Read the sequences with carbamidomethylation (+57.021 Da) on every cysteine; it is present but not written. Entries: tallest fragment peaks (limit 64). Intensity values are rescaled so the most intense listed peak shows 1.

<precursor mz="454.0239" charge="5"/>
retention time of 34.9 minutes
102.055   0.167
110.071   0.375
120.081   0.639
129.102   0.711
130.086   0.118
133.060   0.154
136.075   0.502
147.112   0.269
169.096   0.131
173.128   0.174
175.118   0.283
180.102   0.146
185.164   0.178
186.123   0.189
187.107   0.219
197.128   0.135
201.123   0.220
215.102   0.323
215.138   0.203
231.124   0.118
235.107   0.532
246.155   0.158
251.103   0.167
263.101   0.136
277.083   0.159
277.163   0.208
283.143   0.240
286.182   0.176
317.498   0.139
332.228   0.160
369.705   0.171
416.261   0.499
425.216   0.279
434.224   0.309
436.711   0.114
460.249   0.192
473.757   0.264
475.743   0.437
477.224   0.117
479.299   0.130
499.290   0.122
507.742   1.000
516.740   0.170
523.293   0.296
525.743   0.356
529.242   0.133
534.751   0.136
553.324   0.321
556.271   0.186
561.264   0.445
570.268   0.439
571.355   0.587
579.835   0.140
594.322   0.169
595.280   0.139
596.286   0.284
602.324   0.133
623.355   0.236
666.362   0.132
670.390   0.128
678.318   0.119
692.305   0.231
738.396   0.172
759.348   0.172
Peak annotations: y1 at 175.118; y2 at 246.155; y4 at 416.261; y5 at 553.324; y5 2+ at 277.163; y7 at 738.396; y7 2+ at 369.705; y8 2+ at 434.224; y9 2+ at 507.742; b2 at 215.102; b10 2+ at 534.751; b11 2+ at 570.268; y8-H2O 2+ at 425.216; y9-CH4SO 2+ at 475.743; b6-H2O at 678.318; b10-H2O 2+ at 525.743; b11-H2O 2+ at 561.264; a2 at 187.107; Imm-E at 102.055; Imm-H at 110.071
Match: VDSEKHPSSTAIM(+15.99)ENAHGLAR (99%)
Formula: C93H152N30O34S
Calculated mass: 2265.0808 Da
Intensity explained: 40%
Backbone bonds with an ion: 10 of 20
Observed mass: 2265.083 Da

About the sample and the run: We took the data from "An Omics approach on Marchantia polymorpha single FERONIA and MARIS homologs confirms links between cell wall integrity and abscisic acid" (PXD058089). Source species: Marchantia polymorpha. The sample: run type: fraction series; material: thallus with rhizoids; pooled conditions: Tak-1, Tak-2, Mpfer-1, Mpmri-1; extract: strong cation exchange fractionation; fraction: SCX fraction 8. Enzyme: trypsin. The measurements used Q Exactive Plus as the mass spectrometer and HCD for fragmentation.